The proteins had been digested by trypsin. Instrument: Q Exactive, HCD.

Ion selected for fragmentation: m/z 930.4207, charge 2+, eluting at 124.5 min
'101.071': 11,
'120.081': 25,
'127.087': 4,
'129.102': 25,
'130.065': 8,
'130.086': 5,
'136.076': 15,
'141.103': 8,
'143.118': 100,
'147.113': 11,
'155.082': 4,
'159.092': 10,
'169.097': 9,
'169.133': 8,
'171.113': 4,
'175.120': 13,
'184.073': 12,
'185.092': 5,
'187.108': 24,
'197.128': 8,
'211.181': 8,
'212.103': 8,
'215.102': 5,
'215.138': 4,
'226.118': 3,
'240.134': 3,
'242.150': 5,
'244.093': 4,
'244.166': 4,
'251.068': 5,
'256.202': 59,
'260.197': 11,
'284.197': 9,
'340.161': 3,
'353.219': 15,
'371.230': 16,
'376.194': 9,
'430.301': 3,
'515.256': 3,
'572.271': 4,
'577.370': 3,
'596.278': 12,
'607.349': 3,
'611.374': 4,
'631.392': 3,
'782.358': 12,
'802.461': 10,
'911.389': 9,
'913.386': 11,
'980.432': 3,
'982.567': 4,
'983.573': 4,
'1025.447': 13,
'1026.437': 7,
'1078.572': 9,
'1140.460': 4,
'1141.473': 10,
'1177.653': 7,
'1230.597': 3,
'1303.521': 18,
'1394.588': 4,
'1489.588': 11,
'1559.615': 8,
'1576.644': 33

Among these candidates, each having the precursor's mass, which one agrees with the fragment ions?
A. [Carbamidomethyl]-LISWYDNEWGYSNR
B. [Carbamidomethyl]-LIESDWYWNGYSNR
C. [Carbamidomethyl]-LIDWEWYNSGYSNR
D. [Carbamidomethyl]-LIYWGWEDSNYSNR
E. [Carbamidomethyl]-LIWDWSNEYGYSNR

Final answer: A, [Carbamidomethyl]-LISWYDNEWGYSNR.

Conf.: very likely
Assignments: a1 = 143.12, a2 = 256.20, y12 = 1576.64, y10 = 1303.52, b3 = 371.23, b3-H2O = 353.22, imm(Y) = 136.08, y1 = 175.12, y8 = 1025.45, y5 = 596.28, y6 = 782.36, imm(W) = 159.09, b2 = 284.20, y3 = 376.19, y7 = 911.39, y12-NH3 = 1559.62, y9 = 1140.46, b1 = 171.11, int. NE = 244.09